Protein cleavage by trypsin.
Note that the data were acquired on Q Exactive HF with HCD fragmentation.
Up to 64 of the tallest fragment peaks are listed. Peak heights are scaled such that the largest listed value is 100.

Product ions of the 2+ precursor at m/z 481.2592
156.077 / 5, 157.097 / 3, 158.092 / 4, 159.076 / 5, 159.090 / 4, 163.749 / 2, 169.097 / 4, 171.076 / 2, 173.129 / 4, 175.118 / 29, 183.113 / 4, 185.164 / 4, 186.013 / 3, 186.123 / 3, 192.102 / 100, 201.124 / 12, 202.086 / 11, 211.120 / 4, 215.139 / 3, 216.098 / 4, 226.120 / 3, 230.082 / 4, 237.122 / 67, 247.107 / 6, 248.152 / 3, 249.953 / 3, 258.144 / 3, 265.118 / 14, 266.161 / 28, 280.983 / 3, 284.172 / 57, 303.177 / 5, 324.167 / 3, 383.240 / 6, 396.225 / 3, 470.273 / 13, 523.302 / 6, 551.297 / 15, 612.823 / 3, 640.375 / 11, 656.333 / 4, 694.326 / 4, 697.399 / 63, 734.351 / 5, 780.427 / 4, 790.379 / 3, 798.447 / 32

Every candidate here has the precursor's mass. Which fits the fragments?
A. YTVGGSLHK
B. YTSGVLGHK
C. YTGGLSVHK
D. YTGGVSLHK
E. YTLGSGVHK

The answer is C. Counting the matched b and y ions gives 4 for A, 4 for B, 7 for C, 5 for D and 5 for E.

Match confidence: 0.99
Ions assigned: a2+ at 237.122; y7+ at 697.399; y2+ at 284.172; y8+ at 798.447; y2-H2O+ at 266.161; b2+ at 265.118; y4+ at 470.273; int LS at 201.124; y6+ at 640.375; y3+ at 383.240; b2-H2O+ at 247.107; int TG at 159.076; int LS-H2O at 183.113; int LS-CO at 173.129; int TGG at 216.098; int SVH at 324.167; int GLS at 258.144